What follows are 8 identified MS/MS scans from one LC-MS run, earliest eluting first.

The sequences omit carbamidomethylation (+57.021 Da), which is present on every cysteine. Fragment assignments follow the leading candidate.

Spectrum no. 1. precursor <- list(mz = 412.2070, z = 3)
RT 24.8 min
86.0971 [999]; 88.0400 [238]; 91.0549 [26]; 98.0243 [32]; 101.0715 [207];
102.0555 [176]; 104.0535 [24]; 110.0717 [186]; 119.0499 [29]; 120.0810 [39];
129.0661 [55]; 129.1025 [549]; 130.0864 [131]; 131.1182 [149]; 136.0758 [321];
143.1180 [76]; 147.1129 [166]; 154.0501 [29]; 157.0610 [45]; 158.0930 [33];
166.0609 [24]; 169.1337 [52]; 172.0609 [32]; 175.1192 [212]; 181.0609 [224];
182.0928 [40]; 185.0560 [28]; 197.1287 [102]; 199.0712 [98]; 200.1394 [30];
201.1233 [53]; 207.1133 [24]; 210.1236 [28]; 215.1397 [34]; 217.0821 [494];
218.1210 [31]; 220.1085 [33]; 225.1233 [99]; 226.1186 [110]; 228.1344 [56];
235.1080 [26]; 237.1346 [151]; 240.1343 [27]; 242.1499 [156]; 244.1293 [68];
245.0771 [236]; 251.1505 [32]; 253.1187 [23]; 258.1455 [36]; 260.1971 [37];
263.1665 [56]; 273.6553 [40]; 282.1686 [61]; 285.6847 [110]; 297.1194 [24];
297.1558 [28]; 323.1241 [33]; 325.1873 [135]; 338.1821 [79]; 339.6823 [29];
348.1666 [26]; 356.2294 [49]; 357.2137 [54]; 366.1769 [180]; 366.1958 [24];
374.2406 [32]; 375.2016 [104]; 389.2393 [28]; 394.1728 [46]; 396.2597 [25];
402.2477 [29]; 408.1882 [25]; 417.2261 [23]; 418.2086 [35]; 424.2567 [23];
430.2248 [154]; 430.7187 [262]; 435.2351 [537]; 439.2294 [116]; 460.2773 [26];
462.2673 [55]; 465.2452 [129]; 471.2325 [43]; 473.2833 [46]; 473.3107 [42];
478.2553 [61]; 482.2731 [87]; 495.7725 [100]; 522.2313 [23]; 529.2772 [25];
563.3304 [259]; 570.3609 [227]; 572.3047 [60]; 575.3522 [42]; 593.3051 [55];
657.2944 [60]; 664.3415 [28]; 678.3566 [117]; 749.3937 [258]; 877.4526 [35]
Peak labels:
175.1192 y1 +R
338.1821 y2 +Y
435.2351 y3 +P
218.1210 y3(2+)
563.3304 y4 +K
282.1686 y4(2+)
678.3566 y5 +D
339.6823 y5(2+)
749.3937 y6 +A
375.2016 y6(2+)
877.4526 y7 +Q
439.2294 y7(2+)
495.7725 y8(2+) +L
245.0771 b2 +DE
158.0930 y1-NH3
417.2261 y3-H2O
418.2086 y3-NH3
273.6553 y4-NH3(2+)
366.1958 y6-H2O(2+)
430.2248 y7-H2O(2+)
430.7187 y7-NH3(2+)
88.0400 a1
217.0821 a2
242.1499 int LQ
244.1293 int DK
86.0971 immonium L/I
101.0715 immonium Q
102.0555 immonium E
136.0758 immonium Y
Top hit: DELQADKPYR
Estimated confidence: confident
Modified residues: none
Calculated mass: 1233.5990 Da
Precursor mass error: +0.2 ppm
Observed mass: 1233.599 Da
Residues whose order the peaks leave open: D1-E2

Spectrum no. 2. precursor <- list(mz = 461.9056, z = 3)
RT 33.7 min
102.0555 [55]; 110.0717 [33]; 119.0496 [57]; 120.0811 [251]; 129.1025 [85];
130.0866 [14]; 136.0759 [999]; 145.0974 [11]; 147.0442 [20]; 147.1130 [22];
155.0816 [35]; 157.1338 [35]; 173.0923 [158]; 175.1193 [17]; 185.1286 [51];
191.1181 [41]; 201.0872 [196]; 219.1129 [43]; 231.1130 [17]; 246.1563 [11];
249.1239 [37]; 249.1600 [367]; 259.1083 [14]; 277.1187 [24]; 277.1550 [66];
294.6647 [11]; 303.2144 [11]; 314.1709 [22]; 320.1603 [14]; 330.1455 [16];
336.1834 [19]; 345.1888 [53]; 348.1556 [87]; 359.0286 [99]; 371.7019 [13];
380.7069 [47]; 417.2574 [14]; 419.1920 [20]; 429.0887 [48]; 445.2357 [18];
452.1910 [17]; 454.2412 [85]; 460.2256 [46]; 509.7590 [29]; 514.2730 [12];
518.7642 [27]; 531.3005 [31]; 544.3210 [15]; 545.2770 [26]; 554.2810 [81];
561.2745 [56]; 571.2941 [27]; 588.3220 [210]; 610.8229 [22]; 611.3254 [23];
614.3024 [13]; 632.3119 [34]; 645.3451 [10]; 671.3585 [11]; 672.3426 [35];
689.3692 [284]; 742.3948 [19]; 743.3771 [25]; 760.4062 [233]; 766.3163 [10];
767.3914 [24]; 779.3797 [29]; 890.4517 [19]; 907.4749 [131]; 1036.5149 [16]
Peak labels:
147.1130 y1 +K
303.2144 y2 +R
417.2574 y3 +N
531.3005 y4 +N
588.3220 y5 +G
294.6647 y5(2+)
689.3692 y6 +T
345.1888 y6(2+)
760.4062 y7 +A
380.7069 y7(2+)
907.4749 y8 +F
454.2412 y8(2+)
1036.5149 y9 +E
518.7642 y9(2+)
554.2810 y10(2+) +A
610.8229 y11(2+) +L
277.1550 b2 +YL
129.1025 y1-H2O
130.0866 y1-NH3
514.2730 y4-NH3
571.2941 y5-NH3
671.3585 y6-H2O
672.3426 y6-NH3
336.1834 y6-H2O(2+)
742.3948 y7-H2O
743.3771 y7-NH3
371.7019 y7-H2O(2+)
890.4517 y8-NH3
445.2357 y8-H2O(2+)
509.7590 y9-H2O(2+)
545.2770 y10-H2O(2+)
249.1600 a2
145.0974 int AT-CO
155.0816 int AT-H2O
157.1338 int LA-CO
173.0923 int AT
185.1286 int LA
191.1181 int FA-CO
201.0872 int AE
219.1129 int FA
249.1239 int EF-CO
259.1083 int EF-H2O
277.1187 int EF
314.1709 int LAE
320.1603 int FAT
330.1455 int AEF-H2O
348.1556 int AEF
419.1920 int AEFA
102.0555 immonium E
120.0811 immonium F
136.0759 immonium Y
611.3254 y11(2+) M+1
Top hit: YLAEFATGNNRK
Estimated confidence: confident
Modified residues: none
Calculated mass: 1382.6943 Da
Precursor mass error: +0.5 ppm
Observed mass: 1382.695 Da
Residues whose order the peaks leave open: none

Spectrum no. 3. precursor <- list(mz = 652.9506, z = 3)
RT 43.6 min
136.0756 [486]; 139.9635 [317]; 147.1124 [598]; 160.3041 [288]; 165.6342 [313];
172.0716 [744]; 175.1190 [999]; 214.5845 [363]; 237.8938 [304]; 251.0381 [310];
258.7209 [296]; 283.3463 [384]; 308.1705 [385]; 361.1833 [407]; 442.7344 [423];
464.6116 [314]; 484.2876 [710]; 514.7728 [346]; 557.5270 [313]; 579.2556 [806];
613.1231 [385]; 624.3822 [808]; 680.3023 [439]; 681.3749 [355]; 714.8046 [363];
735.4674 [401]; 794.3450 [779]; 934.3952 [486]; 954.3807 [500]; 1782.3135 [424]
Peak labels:
175.1190 y1 +R
361.1833 y3 +AD
579.2556 y5 +SM
680.3023 y6 +T
794.3450 y7 +N
954.3807 y8 +C
172.0716 b2 +NG
308.1705 int GIH
136.0756 immonium Y
Top hit: NGIGIHM[Oxidation]YTCNTSMADR
Estimated confidence: fairly confident
Modified residues: oxidation on M7
Calculated mass: 1955.8288 Da
Precursor mass error: +0.6 ppm
Observed mass: 1955.830 Da
Residues whose order the peaks leave open: N1-G2, I3-T9, S13-M14, A15-D16

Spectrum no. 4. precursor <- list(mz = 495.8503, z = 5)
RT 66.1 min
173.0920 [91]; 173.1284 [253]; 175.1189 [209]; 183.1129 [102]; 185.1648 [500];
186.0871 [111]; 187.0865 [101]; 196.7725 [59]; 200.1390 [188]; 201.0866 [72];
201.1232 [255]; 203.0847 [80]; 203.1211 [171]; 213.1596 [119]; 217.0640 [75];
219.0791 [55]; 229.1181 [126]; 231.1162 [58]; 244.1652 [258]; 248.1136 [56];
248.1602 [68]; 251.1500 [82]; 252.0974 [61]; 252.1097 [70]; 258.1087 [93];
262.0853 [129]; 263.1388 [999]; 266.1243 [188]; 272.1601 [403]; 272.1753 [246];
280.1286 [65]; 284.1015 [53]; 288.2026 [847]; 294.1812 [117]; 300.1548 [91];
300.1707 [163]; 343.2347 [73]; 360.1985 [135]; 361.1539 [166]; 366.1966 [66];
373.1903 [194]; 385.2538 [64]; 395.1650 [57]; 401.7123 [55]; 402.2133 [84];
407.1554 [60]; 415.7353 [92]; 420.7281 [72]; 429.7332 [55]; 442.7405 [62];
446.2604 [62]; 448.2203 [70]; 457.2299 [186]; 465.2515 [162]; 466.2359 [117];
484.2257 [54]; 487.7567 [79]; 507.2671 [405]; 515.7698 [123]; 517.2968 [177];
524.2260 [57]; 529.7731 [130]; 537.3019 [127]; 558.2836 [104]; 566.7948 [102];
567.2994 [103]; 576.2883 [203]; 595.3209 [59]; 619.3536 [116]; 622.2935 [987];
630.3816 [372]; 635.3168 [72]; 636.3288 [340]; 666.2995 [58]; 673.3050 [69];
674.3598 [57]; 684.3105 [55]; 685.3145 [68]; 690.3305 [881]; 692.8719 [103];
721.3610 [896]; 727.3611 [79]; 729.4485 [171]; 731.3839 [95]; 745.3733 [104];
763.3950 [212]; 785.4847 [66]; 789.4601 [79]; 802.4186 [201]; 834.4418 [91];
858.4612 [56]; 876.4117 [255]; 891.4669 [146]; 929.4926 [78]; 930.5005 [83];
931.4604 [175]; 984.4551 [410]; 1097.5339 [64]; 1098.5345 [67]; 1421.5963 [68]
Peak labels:
248.1602 y2 +TK
537.3019 y5 +FAA
674.3598 y6 +H
731.3839 y7 +G
366.1966 y7(2+)
802.4186 y8 +A
401.7123 y8(2+)
931.4604 y9 +E
466.2359 y9(2+)
515.7698 y10(2+) +V
266.1243 b3 +AGH
507.2671 b5 +LQ
745.3733 b7 +HT
373.1903 b7(2+)
858.4612 b8 +I
429.7332 b8(2+)
929.4926 b9 +A
465.2515 b9(2+)
529.7731 b10(2+) +E
558.2836 b11(2+) +G
457.2299 y9-H2O(2+)
248.1136 b3-H2O
727.3611 b7-H2O
420.7281 b8-H2O(2+)
1098.5345 b11-NH3
930.5005 b9 M+1
Top hit: AGHLQHTIAEGQAMVEAGHFAATK
Estimated confidence: confident
Modified residues: none
Calculated mass: 2474.2125 Da
Precursor mass error: +1.1 ppm
Observed mass: 2474.215 Da
Residues whose order the peaks leave open: A1-H3, L4-Q5, H6-T7, Q12-M14, F20-A22, T23-K24
Probably mixed in: TGLVDFANR (2+, m/z 496.76): y1 175.1189, b3 272.1601, y3 360.1985, y5 622.2935, y6 721.3610, y7 834.4418, y8 891.4669

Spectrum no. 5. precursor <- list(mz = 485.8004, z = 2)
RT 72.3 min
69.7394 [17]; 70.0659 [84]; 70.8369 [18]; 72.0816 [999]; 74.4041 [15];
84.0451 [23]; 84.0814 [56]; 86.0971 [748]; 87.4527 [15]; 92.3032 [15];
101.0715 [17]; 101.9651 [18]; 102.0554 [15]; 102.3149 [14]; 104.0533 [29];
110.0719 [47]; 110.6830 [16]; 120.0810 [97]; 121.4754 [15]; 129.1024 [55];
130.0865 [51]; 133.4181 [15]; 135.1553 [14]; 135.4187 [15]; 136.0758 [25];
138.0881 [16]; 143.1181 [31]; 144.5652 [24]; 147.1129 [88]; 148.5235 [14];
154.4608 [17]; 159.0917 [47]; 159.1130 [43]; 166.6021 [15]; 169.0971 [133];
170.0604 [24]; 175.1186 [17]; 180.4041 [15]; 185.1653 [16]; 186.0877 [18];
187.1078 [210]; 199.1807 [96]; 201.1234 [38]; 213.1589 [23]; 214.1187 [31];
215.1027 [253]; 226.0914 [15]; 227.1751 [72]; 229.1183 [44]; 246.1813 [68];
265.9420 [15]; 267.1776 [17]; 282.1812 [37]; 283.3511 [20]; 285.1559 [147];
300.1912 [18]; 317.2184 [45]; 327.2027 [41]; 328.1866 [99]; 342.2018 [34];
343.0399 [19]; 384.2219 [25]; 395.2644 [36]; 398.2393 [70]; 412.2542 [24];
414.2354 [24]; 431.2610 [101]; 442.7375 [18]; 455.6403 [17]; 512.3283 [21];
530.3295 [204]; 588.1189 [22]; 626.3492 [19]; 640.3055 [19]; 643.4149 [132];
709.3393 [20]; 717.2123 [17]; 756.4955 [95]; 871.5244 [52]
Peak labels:
147.1129 y1 +K
246.1813 y2 +V
317.2184 y3 +A
431.2610 y4 +N
530.3295 y5 +V
643.4149 y6 +L
756.4955 y7 +L
871.5244 y8 +D
215.1027 b2 +VD
328.1866 b3 +L
129.1024 y1-H2O
130.0865 y1-NH3
414.2354 y4-NH3
187.1078 a2
300.1912 a3
185.1653 int LV-CO
186.0877 int NA
199.1807 int LL-CO
201.1234 int DL-CO
213.1589 int LV
214.1187 int VN
227.1751 int LL
229.1183 int DL
285.1559 int VNA
327.2027 int LVN
342.2018 int DLL
384.2219 int VNAV
398.2393 int LVNA
72.0816 immonium V
84.0814 immonium K-NH3
86.0971 immonium L/I
Top hit: VDLLVNAVK
Estimated confidence: confident
Modified residues: none
Calculated mass: 969.5859 Da
Precursor mass error: +0.4 ppm
Observed mass: 969.586 Da
Residues whose order the peaks leave open: none

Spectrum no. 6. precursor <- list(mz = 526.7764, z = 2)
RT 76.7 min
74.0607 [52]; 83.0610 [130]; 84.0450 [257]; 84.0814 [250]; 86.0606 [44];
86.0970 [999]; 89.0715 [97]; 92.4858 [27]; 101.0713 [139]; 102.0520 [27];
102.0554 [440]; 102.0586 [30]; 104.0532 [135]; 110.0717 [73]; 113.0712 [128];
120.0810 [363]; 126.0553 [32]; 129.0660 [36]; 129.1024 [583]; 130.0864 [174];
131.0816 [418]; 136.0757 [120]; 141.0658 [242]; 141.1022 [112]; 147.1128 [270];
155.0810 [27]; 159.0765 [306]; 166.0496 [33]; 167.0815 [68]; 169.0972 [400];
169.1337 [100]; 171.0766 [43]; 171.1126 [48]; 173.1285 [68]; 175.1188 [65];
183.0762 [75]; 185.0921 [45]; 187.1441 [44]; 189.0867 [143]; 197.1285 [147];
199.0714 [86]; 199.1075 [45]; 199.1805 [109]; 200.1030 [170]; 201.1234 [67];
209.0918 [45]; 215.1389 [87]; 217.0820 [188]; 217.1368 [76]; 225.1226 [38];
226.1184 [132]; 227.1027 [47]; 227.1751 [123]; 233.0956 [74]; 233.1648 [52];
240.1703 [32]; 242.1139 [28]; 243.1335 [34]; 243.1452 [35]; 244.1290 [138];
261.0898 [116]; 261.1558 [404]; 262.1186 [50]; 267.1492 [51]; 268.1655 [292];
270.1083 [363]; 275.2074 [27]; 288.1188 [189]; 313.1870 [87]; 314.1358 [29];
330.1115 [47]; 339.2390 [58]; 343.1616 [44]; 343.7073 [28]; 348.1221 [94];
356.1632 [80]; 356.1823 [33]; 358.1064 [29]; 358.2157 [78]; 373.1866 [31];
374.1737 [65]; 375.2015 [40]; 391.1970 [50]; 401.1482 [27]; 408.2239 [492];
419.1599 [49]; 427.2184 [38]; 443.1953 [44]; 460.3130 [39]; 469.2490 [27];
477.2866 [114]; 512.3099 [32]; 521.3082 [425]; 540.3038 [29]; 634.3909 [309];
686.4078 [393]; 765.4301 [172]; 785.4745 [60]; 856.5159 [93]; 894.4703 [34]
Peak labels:
147.1128 y1 +K
261.1558 y2 +N
408.2239 y3 +F
521.3082 y4 +L
634.3909 y5 +L
765.4301 y6 +M
894.4703 y7 +E
159.0765 b2 +AS
288.1188 b3 +E
419.1599 b4 +M
129.1024 y1-H2O
130.0864 y1-NH3
243.1452 y2-H2O
244.1290 y2-NH3
391.1970 y3-NH3
141.0658 b2-H2O
270.1083 b3-H2O
401.1482 b4-H2O
131.0816 a2
189.0867 int SE-CO
199.0714 int SE-H2O
199.1805 int LL-CO
217.0820 int SE
227.1751 int LL
233.0956 int EM-CO
261.0898 int EM
262.1186 int FN
330.1115 int SEM-H2O
348.1221 int SEM
356.1632 int EML-H2O
358.2157 int MLL
374.1737 int EML
375.2015 int LFN
84.0450 immonium E-H2O
84.0814 immonium K-NH3
86.0970 immonium L/I
102.0554 immonium E
104.0532 immonium M
120.0810 immonium F
Top hit: ASEMLLFNK
Estimated confidence: confident
Modified residues: none
Calculated mass: 1051.5372 Da
Precursor mass error: +1.0 ppm
Observed mass: 1051.538 Da
Residues whose order the peaks leave open: A1-S2
Probably mixed in: VPAVPESLLK (2+, m/z 526.82): b2 197.1285, b3 268.1655, y4 460.3130, y6 686.4078, y7 785.4745, y8 856.5159

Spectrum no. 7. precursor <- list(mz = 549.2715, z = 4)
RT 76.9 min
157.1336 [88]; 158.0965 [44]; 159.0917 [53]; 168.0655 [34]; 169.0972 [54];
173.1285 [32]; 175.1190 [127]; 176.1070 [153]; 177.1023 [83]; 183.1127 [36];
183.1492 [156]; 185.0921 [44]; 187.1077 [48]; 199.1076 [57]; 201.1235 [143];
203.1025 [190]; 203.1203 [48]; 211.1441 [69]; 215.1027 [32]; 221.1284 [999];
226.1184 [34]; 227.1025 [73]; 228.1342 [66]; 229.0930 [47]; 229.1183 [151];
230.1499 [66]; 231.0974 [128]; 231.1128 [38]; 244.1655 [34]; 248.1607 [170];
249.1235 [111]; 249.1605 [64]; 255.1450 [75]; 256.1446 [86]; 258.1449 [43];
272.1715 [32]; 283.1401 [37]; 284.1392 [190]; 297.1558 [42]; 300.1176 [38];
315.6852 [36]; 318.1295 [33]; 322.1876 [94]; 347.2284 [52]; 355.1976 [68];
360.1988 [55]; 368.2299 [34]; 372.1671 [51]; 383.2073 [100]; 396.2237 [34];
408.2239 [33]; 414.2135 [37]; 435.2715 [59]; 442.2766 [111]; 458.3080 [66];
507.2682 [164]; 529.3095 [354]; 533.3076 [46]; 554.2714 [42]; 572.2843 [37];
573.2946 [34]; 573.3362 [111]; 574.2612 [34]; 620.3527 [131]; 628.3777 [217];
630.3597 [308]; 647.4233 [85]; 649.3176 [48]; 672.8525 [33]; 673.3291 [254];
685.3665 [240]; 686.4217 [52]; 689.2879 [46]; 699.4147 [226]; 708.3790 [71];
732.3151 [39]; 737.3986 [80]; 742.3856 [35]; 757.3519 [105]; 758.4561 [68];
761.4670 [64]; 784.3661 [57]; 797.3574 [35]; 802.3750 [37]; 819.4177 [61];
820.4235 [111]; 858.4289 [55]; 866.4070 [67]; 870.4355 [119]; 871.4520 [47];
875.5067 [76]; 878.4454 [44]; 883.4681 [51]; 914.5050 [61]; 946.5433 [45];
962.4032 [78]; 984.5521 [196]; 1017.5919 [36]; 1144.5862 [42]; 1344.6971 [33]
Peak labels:
248.1607 y2 +TK
347.2284 y3 +V
533.3076 y4 +W
630.3597 y5 +P
315.6852 y5(2+)
758.4561 y6 +K
984.5521 y8 +PE
1144.5862 y9 +C
1344.6971 y11 +SL
672.8525 y11(2+)
858.4289 y14(2+) +SFH
649.3176 y16(3+) +TE
249.1235 b2 +TF
230.1499 y2-H2O
231.1128 b2-H2O
221.1284 a2
300.1176 int TES-H2O
318.1295 int TES
355.1976 int PEK
372.1671 int SFH
383.2073 int PWV
737.3986 int PEKPWV
159.0917 immonium W
Top hit: TFTESFHSLCPEKPWVTK
Estimated confidence: confident
Modified residues: only the fixed ones
Calculated mass: 2193.0565 Da
Precursor mass error: +0.2 ppm
Observed mass: 2193.057 Da
Residues whose order the peaks leave open: T1-F2, T3-E4, S5-H7, S8-L9, P11-E12, T17-K18
Probably mixed in: ALHILVNNAAVSGLPR (3+, m/z 548.99): y1 175.1190, y2 272.1715, b3 322.1876, b4 435.2715, y4 442.2766, y5 529.3095, y6 628.3777, b6 647.4233, y7 699.4147, b7 761.4670, b8 875.5067, b9 946.5433

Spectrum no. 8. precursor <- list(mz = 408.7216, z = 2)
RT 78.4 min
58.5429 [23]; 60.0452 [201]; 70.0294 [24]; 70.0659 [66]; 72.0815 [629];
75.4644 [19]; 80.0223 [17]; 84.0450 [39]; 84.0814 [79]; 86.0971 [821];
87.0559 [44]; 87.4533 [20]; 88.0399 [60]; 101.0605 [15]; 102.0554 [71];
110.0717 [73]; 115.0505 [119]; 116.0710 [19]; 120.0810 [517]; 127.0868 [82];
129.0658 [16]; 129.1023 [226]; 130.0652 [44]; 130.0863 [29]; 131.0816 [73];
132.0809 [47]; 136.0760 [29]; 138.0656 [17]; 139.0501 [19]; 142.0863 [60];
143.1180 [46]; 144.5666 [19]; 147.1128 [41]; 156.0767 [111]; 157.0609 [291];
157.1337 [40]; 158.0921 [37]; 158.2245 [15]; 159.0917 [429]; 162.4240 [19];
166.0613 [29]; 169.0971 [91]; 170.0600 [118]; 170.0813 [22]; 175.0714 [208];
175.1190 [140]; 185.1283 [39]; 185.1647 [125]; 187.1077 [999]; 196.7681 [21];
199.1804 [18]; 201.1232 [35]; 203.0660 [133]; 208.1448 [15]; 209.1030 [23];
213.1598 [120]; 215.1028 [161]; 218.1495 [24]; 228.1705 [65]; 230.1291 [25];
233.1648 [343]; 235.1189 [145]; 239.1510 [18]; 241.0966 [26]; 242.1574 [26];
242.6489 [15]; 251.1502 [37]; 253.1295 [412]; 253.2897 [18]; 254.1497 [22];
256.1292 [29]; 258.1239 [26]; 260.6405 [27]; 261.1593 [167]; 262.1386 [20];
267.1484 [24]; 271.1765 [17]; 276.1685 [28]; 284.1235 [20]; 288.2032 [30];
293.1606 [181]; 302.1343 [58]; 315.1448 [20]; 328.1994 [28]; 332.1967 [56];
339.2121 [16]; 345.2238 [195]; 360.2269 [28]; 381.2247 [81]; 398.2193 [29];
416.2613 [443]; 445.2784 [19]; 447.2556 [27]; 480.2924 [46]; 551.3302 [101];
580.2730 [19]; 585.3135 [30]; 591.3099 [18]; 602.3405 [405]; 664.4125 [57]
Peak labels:
175.1190 y1 +R
288.2032 y2 +L
345.2238 y3 +G
416.2613 y4 +A
602.3405 y5 +W
215.1028 b2 +DV
158.0921 y1-NH3
271.1765 y2-NH3
328.1994 y3-NH3
585.3135 y5-NH3
293.1606 y5-NH3(2+)
88.0399 a1
187.1077 a2
129.0658 int AG
230.1291 int WA-CO
258.1239 int WA
315.1448 int WAG
72.0815 immonium V
86.0971 immonium L/I
159.0917 immonium W
Top hit: DVWAGLR
Estimated confidence: confident
Modified residues: none
Calculated mass: 815.4290 Da
Precursor mass error: -0.4 ppm
Observed mass: 815.429 Da
Residues whose order the peaks leave open: D1-V2

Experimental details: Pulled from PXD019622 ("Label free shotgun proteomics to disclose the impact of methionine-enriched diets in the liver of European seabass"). The sample is from Dicentrarchus labrax. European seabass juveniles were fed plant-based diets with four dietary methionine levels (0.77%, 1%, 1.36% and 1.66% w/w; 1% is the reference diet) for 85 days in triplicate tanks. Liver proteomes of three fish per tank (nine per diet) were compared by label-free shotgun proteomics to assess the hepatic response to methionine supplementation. The protein sample was treated with trypsin for digestion. For these measurements the instrument was Q Exactive.